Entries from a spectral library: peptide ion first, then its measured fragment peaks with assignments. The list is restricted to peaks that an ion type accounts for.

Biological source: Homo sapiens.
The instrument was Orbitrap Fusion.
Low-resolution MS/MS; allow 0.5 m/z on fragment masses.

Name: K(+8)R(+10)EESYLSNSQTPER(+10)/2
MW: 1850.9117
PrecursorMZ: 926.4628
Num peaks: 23
185.1 19 y(1)
285.2 6 b(2)-H2O
393.3 10 y(3)-H2O
411.2 12 y(3)
432.3 4 b(3)
494.3 4 y(4)-H2O
561.4 9 b(4)
727.3 3 y(6)
811.5 4 b(6)
858.6 10 y(14)++
907.5 6 b(7)-NH3
917.6 100 precursor-H2O++
1041.5 4 y(9)
1291.6 11 y(11)
1292.6 7 y(11) isotope
1420.7 6 y(12)
1421.6 3 y(12) isotope
1423.6 5 b(12)-H2O
1441.7 6 b(12)
1549.7 11 y(13)
1550.7 7 y(13) isotope
1667.7 7 b(14)
1668.7 5 b(14) isotope
Match probability: 0.99

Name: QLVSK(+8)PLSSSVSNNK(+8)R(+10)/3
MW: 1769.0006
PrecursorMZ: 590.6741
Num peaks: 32
185.1 32 y(1)
214.2 43 a(2)
224.1 70 b(2)-H2O
242.1 18 b(2)
318.7 16 y(5)++
321.3 10 y(2)
323.2 19 b(3)-H2O
368.2 9 y(6)++
410.3 9 b(4)-H2O
435.2 10 y(3)
499.3 9 y(9)++
546.4 13 y(10)-H2O++ or b(5)-H2O
549.3 23 y(4)
555.4 11 y(10)++
584.8 58 precursor-H2O+++
603.9 76 y(11)++
618.3 10 y(5)-H2O
636.3 100 y(5)
637.3 22 y(5) isotope
715.5 22 y(13)++
735.5 32 y(6)
736.5 12 y(6) isotope
764.8 16 y(14)++
822.4 39 y(7)
823.4 11 y(7) isotope
909.4 40 y(8)
910.4 17 y(8) isotope
996.5 70 y(9)
997.4 24 y(9) isotope
1109.5 16 y(10)
1206.6 63 y(11)
1207.5 32 y(11) isotope
Match probability: 0.99